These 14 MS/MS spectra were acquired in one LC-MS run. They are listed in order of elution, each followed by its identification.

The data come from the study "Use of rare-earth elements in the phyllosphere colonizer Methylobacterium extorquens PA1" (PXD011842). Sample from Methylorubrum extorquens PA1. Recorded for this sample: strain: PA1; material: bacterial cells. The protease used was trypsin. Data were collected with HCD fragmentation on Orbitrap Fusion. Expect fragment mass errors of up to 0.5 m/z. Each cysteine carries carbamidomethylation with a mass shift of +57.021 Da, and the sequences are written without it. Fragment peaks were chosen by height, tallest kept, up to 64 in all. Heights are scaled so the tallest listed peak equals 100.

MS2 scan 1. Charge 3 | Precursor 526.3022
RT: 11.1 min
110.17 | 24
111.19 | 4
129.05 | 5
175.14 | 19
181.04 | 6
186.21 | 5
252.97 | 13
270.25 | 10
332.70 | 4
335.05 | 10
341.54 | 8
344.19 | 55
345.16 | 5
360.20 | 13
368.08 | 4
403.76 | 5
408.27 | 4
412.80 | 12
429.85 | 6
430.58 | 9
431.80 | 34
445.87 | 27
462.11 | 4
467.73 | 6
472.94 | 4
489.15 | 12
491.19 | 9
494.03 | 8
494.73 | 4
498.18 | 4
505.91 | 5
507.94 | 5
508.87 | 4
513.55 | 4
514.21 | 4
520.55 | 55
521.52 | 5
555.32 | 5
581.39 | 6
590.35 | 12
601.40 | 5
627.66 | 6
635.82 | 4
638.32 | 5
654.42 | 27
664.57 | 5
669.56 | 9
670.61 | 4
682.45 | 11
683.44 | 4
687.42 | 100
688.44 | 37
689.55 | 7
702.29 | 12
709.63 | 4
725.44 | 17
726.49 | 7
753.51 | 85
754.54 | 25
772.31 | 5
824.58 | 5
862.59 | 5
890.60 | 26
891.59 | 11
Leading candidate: IRPTITAHPTEGKR, 0.99
Calculated mass: 1575.8845 Da
Explained peaks:
110.17	H immonium
175.14	y1
270.25	b2
344.19	y6²⁺
360.20	y3
412.80	y7²⁺
445.87	b8²⁺
520.55	precursor-H2O³⁺
555.32	y10²⁺
581.39	b5
590.35	y5
654.42	y12²⁺ or a6
682.45	b6
683.44	b6+i
687.42	y6
688.44	y6+i
702.29	b13²⁺
753.51	b7
754.54	b7+i
824.58	y7
890.60	b8
891.59	b8+i

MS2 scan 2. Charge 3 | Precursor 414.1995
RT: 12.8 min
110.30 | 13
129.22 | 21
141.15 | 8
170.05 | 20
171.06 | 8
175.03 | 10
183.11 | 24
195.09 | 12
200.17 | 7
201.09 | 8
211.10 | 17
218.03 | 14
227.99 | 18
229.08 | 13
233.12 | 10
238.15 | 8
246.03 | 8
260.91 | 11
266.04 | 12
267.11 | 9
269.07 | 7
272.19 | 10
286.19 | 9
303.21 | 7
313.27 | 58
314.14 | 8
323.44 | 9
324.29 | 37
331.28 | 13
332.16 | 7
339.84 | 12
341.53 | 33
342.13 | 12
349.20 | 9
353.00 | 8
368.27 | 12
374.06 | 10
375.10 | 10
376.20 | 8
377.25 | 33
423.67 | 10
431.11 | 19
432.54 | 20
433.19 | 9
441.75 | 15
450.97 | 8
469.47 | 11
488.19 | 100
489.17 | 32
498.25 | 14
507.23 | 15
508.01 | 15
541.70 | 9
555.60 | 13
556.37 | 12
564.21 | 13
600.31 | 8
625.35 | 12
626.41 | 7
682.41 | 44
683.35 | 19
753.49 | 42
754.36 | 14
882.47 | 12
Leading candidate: INMEAGHGGAAGR, 0.99
Calculated mass: 1239.5779 Da
Explained peaks:
175.03	y1
200.17	a2
211.10	b2-NH3
227.99	b2
286.19	y3-NH3
303.21	y3
313.27	y7²⁺
341.53	y8²⁺
374.06	y4
377.25	y9²⁺ or b7²⁺
431.11	y5
441.75	y10²⁺
488.19	y6 or b4
507.23	y11²⁺
564.21	y12²⁺
625.35	y7
682.41	y8
683.35	y8+i
753.49	y9 or b7
882.47	y10

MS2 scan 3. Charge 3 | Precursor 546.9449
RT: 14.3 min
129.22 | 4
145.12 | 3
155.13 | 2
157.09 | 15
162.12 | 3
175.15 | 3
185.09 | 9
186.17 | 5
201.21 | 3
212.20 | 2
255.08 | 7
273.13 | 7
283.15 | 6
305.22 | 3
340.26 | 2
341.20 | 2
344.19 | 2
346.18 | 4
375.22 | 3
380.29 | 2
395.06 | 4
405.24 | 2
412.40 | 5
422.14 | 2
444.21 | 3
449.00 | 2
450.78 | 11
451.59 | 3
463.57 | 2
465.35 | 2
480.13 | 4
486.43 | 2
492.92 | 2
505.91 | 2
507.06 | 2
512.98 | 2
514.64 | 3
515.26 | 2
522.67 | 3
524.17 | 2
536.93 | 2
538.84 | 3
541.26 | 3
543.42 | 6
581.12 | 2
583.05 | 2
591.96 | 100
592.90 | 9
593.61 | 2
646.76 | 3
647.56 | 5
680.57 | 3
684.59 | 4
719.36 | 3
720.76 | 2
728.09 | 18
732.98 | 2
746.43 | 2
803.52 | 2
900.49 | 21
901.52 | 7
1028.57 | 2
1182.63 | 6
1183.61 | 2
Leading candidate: ALSGQPGGAPGGKGEAER, 0.99
Calculated mass: 1637.8121 Da
Explained peaks:
157.09	a2 or y1-H2O
175.15	y1
185.09	b2
375.22	y3
450.78	y9²⁺
591.96	y13²⁺
684.59	y15²⁺
728.09	y16²⁺
732.98	b17²⁺
746.43	y7
803.52	y8
900.49	y9
901.52	y9+i
1028.57	y11
1182.63	y13
1183.61	y13+i

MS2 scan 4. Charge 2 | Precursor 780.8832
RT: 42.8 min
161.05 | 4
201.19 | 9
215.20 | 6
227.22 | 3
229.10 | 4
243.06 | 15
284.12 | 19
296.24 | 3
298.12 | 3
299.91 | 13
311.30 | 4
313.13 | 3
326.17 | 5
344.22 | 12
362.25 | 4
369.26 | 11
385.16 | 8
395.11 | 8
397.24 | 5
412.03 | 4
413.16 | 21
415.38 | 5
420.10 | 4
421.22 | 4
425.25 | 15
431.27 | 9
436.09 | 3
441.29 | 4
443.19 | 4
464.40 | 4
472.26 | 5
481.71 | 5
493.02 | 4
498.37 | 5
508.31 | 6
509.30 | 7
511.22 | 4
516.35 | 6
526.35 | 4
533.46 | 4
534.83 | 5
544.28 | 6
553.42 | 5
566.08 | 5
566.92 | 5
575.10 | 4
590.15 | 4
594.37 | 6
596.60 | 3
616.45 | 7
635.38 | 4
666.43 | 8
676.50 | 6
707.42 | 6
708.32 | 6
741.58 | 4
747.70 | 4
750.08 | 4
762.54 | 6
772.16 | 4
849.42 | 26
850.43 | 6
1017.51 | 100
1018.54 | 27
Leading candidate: LETSLPAPSASACEK, 0.99
Calculated mass: 1559.7501 Da
Explained peaks:
215.20	a2
243.06	b2
326.17	b3-H2O
344.22	b3
413.16	b4-H2O
425.25	y8²⁺
431.27	b4
509.30	y10²⁺
516.35	a5
526.35	b5-H2O
544.28	b5
594.37	y5
849.42	y8
850.43	y8+i
1017.51	y10
1018.54	y10+i

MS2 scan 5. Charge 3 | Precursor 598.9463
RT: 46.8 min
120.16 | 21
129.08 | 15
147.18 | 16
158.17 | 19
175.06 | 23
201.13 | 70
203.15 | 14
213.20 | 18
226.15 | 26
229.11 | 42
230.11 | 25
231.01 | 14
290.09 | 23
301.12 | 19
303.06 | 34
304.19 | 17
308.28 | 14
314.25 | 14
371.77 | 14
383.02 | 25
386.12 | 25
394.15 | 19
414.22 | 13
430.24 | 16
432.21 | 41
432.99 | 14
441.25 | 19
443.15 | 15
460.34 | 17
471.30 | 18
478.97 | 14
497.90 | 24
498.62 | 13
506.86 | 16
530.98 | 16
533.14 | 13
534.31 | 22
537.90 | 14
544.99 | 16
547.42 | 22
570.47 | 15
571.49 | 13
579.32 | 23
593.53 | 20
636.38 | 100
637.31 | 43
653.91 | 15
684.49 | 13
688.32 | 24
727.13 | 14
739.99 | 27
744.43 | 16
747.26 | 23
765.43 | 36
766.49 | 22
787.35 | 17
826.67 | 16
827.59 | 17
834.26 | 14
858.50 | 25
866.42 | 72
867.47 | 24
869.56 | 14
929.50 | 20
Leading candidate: GLHYMANAATEGFEGAR, 0.99
Calculated mass: 1793.8155 Da
Explained peaks:
120.16	F immonium
175.06	y1
229.11	y2-NH3
303.06	y3
308.28	b3
414.22	y4-H2O
432.21	y4
471.30	b4
579.32	y5
636.38	y6
637.31	y6+i
744.43	y14²⁺
765.43	y7
766.49	y7+i
787.35	b7
858.50	b8
866.42	y8
867.47	y8+i
869.56	y16²⁺
929.50	b9

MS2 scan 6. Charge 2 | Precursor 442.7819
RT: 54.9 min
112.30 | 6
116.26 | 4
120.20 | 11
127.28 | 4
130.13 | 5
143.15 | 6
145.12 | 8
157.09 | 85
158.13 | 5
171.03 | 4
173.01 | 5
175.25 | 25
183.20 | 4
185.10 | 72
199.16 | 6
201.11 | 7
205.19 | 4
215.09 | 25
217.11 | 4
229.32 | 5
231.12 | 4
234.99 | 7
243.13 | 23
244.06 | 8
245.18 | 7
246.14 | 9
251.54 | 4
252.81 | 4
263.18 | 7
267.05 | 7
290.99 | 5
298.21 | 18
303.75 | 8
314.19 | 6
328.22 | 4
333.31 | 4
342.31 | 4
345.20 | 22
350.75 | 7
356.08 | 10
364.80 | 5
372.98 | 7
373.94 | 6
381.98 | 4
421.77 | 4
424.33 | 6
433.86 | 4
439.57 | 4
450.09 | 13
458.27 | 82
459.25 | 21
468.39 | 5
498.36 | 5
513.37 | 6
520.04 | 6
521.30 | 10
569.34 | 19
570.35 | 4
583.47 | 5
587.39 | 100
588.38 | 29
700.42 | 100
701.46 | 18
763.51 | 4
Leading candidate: ALIEIVAR, 0.99
Calculated mass: 883.5491 Da
Explained peaks:
157.09	a2
175.25	y1
185.10	b2
246.14	y2
298.21	b3
328.22	y3-NH3
345.20	y3
458.27	y4
459.25	y4+i
569.34	y5-H2O
587.39	y5
588.38	y5+i
700.42	y6
701.46	y6+i

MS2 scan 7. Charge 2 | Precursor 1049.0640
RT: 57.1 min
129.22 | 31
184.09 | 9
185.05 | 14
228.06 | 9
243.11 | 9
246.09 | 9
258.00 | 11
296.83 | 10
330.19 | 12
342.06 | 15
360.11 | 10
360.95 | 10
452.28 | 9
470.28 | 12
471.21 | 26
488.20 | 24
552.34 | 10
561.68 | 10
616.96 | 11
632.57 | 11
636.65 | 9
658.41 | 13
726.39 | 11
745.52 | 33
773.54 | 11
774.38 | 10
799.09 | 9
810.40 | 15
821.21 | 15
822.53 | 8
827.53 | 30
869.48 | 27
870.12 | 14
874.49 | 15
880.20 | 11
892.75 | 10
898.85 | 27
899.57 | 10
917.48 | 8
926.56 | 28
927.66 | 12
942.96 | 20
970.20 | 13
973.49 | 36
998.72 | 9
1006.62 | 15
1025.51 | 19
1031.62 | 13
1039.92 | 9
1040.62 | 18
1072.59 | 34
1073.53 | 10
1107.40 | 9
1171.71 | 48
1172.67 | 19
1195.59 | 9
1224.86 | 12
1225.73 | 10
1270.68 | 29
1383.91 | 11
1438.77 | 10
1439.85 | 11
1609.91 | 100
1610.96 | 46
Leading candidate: ASSNKPELVVVVESPVSEAR, 0.99
Calculated mass: 2096.1113 Da
Explained peaks:
228.06	b3-H2O
246.09	b3 or y2
360.11	b4
470.28	b5-H2O
471.21	b5-NH3
488.20	b5
658.41	y6
745.52	y7
810.40	b8-NH3
827.53	b8
869.48	y16²⁺
874.49	y8
926.56	b9
927.66	b9+i
970.20	y18²⁺
973.49	y9
1025.51	b10
1039.92	precursor-H2O²⁺
1072.59	y10
1073.53	y10+i
1171.71	y11
1172.67	y11+i
1270.68	y12
1383.91	y13
1439.85	b14
1609.91	y15
1610.96	y15+i

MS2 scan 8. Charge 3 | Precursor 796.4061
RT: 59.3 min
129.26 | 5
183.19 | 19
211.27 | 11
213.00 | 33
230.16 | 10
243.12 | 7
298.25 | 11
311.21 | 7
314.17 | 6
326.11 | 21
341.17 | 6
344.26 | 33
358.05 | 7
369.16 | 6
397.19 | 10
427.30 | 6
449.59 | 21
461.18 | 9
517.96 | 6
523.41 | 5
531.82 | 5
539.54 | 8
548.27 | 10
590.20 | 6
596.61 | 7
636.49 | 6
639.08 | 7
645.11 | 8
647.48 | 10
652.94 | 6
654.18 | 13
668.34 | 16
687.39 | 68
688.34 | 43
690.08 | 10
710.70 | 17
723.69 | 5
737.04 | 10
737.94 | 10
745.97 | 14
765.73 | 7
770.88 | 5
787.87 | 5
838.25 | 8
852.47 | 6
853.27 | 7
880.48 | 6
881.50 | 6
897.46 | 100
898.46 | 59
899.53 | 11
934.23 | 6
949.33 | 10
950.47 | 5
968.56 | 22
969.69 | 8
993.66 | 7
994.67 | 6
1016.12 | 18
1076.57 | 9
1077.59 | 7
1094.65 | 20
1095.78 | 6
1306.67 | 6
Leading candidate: GANDPGRPDITPDIAPLPESAQR, 0.99
Calculated mass: 2386.1877 Da
Explained peaks:
243.12	b3
341.17	b4-NH3
344.26	y6²⁺
358.05	b4
449.59	y8²⁺
461.18	y4
596.61	b12²⁺
647.48	y12²⁺
654.18	b13²⁺
668.34	b7
687.39	y6
710.70	b14²⁺
737.04	b15-H2O²⁺
897.46	y8
898.46	y8+i
968.56	y9
969.69	y9+i
1076.57	b11-H2O
1077.59	b11-H2O+i
1094.65	b11
1095.78	b11+i
1306.67	b13

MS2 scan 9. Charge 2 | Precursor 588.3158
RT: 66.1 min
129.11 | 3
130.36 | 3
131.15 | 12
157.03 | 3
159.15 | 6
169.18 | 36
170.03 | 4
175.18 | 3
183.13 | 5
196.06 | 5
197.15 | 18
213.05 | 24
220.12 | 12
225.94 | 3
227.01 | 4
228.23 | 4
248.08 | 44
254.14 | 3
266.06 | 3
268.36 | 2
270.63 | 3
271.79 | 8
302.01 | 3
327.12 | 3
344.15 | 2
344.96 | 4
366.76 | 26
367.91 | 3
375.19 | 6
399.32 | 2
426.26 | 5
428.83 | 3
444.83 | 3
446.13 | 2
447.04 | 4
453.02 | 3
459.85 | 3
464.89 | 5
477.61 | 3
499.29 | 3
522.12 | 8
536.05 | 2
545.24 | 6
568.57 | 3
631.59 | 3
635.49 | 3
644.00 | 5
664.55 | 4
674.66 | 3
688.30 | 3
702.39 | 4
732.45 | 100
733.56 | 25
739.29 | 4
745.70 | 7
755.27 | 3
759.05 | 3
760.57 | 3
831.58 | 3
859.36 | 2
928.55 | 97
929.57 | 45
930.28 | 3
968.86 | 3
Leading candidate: SCPVPLFLSR, 0.99
Calculated mass: 1174.6169 Da
Explained peaks:
175.18	y1
220.12	a2
248.08	b2
327.12	b3-H2O
366.76	y6²⁺
375.19	y3
426.26	b4-H2O
522.12	y4
732.45	y6
733.56	y6+i
831.58	y7
928.55	y8
929.57	y8+i

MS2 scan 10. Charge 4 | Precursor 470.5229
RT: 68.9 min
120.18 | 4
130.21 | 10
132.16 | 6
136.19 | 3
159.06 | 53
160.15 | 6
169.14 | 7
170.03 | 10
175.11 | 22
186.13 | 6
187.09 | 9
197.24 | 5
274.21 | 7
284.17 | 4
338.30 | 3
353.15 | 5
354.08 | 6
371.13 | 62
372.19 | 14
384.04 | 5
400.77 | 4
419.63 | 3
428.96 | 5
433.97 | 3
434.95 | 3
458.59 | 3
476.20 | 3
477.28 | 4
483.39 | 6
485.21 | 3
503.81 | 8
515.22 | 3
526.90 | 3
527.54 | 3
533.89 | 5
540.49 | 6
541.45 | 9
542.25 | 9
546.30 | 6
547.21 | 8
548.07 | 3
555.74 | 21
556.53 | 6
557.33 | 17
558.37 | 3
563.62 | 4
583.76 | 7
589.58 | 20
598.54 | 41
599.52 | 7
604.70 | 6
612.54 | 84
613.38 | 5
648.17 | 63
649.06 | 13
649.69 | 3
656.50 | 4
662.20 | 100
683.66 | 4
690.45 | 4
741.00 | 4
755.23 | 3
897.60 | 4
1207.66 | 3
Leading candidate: LEDRFPRPVLVWPVR, 0.99
Calculated mass: 1878.0628 Da
Explained peaks:
120.18	F immonium
159.06	W immonium
175.11	y1
186.13	y3²⁺
274.21	y2
371.13	y3
372.19	y3+i
483.39	y8²⁺
503.81	b12³⁺
547.21	b9-H2O²⁺ or b9-NH3²⁺
555.74	b9²⁺
557.33	y4
558.37	y4+i
589.58	y14³⁺
612.54	b10²⁺
656.50	y5
662.20	b11²⁺
683.66	y11²⁺

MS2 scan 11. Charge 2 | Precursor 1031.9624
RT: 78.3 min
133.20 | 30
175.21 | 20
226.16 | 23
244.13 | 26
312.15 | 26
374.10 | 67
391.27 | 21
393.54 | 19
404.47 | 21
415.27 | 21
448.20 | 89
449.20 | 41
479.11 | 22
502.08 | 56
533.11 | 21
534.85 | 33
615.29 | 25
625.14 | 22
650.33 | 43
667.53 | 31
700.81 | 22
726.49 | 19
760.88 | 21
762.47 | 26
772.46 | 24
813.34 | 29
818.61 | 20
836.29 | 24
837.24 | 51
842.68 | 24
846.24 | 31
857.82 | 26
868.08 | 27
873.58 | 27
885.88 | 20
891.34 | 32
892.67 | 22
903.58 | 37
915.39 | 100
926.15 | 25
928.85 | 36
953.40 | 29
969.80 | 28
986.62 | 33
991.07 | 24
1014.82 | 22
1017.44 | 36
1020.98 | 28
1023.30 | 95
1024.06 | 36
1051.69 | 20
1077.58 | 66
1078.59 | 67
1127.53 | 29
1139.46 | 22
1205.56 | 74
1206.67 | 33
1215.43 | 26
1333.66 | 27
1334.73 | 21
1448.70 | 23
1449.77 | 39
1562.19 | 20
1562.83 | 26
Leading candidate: (-17.03)-QFDQLDKQYTYSDWSR, 0.99
Calculated mass: 2061.9068 Da
Explained peaks:
175.21	y1
244.13	y2-H2O
374.10	b3
448.20	y3
502.08	b4
615.29	b5
650.33	y5
667.53	y10²⁺
772.46	y12-H2O²⁺
813.34	y6
1023.30	precursor-H2O²⁺
1077.58	y8
1205.56	y9
1206.67	y9+i
1333.66	y10
1334.73	y10+i
1448.70	y11

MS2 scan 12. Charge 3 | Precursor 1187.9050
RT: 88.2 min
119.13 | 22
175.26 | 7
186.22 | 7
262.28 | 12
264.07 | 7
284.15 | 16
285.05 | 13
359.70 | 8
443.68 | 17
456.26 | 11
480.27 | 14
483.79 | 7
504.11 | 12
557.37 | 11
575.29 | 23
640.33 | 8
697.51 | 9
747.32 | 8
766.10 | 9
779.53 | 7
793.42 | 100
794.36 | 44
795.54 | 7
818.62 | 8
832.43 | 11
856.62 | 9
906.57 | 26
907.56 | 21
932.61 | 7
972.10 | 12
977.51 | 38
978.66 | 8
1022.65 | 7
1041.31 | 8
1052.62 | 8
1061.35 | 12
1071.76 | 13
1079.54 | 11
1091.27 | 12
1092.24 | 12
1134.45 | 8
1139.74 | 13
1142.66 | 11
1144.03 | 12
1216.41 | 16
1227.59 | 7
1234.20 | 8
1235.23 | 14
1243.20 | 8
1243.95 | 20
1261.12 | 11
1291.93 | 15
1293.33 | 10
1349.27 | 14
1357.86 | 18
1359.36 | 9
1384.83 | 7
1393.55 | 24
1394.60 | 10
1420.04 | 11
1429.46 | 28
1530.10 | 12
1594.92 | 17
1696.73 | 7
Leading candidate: TCIEAMAATQGGTQSLHTNALDEALALPTDFSAR, 0.90
Calculated mass: 3560.6875 Da
Explained peaks:
175.26	y1
480.27	y4
504.11	b4
575.29	b5
793.42	y7
794.36	y7+i
906.57	y8
977.51	y9
978.66	y9+i
1022.65	b20²⁺
1071.76	y20²⁺
1134.45	b11
1227.59	b24-H2O²⁺
1234.20	y24-H2O²⁺
1243.20	y24²⁺
1293.33	b25²⁺
1357.86	y26²⁺
1393.55	y27²⁺
1530.10	y30²⁺

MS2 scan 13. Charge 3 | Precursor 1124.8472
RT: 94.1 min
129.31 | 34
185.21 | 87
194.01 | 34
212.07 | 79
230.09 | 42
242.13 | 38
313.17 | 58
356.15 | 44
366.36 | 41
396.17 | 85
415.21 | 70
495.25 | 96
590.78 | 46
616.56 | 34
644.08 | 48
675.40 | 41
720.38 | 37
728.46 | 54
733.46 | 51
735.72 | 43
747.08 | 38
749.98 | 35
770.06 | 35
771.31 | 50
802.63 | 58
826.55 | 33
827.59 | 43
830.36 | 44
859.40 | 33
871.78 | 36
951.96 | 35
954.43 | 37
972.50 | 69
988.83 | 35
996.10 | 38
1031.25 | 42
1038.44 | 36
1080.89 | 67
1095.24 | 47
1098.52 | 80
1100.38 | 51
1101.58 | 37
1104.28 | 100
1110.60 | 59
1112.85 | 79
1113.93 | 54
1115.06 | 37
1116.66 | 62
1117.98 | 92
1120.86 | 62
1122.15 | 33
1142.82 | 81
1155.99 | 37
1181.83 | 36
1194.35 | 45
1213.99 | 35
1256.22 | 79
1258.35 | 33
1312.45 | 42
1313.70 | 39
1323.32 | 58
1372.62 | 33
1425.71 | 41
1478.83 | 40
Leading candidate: ALQTVDSFGAVDADTDDLLLDCFQDHEAYK, 0.90
Calculated mass: 3371.5140 Da
Explained peaks:
185.21	b2
313.17	b3
954.43	y25³⁺
1031.25	b20²⁺
1142.82	y19²⁺
1256.22	y22²⁺
1312.45	y10
1425.71	y11

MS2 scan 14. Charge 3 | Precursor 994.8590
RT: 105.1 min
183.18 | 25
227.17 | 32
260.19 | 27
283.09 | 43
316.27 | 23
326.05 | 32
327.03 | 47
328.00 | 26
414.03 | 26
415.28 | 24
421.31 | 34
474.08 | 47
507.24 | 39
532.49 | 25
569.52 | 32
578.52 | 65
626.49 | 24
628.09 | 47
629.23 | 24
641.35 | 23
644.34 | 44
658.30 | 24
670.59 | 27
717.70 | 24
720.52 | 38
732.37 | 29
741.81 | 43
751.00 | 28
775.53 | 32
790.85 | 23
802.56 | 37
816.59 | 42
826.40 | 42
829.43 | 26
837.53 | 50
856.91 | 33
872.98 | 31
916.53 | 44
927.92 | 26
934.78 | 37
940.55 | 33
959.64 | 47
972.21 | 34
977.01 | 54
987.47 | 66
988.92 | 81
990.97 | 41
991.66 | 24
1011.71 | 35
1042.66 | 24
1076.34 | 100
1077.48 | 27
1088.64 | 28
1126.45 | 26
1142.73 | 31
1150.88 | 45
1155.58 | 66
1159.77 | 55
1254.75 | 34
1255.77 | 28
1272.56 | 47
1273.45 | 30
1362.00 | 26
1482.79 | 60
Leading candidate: SPSDLADRTVLVLDPMLATANSAVAAVER, 0.99
Calculated mass: 2981.5492 Da
Explained peaks:
474.08	y4
578.52	b11²⁺
626.49	y6-H2O
628.09	b12²⁺
644.34	y6
658.30	a7
741.81	b14²⁺
751.00	y15²⁺
790.85	b15²⁺
802.56	y8
916.53	y9
987.47	y10
988.92	precursor-H2O³⁺
1042.66	b10
1088.64	y11
1155.58	b11
1159.77	y12
1254.75	b12
1255.77	b12+i
1272.56	y13
1273.45	y13+i
1482.79	b14